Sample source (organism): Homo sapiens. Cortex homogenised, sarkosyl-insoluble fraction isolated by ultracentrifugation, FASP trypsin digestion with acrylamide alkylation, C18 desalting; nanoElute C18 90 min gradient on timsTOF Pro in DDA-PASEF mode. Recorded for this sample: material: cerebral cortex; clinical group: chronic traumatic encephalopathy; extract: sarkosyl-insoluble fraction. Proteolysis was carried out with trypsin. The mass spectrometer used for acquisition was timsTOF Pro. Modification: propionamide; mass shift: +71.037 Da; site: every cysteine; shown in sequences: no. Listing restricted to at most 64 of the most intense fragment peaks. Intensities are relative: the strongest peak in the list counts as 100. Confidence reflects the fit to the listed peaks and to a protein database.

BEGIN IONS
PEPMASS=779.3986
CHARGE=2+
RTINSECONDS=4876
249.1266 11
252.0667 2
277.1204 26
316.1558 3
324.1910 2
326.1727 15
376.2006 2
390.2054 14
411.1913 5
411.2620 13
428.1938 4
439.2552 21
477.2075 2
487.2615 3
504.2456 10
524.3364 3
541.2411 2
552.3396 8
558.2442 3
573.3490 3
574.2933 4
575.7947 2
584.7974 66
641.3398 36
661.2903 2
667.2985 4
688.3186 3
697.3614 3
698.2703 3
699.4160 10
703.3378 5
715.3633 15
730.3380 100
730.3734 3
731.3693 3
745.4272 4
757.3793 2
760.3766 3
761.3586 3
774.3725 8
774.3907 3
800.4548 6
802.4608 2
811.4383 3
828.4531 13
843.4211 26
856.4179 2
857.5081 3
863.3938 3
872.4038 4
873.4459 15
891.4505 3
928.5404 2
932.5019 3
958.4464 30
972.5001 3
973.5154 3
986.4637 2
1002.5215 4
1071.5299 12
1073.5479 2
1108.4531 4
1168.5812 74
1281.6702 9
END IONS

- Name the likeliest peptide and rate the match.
  FELPLDIPEEEAR (confident, 99%)

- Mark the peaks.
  [(249.1266, "a2"), (277.1204, "b2"), (326.1727, "PLD internal"), (390.2054, "b3"), (439.2552, "LPLD internal"), (487.2615, "b4"), (504.2456, "y4"), (575.7947, "y10-H2O(2+)"), (584.7974, "y10(2+)"), (641.3398, "y11(2+)"), (697.3614, "b6-H2O"), (715.3633, "b6"), (730.3380, "y6"), (800.4548, "a7"), (828.4531, "b7"), (843.4211, "y7"), (958.4464, "y8"), (1071.5299, "y9"), (1168.5812, "y10"), (1281.6702, "y11")]

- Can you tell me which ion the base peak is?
  At m/z 730.3380 the ion is y6, which denotes the last 6 residues (PEEEAR), charge 1+.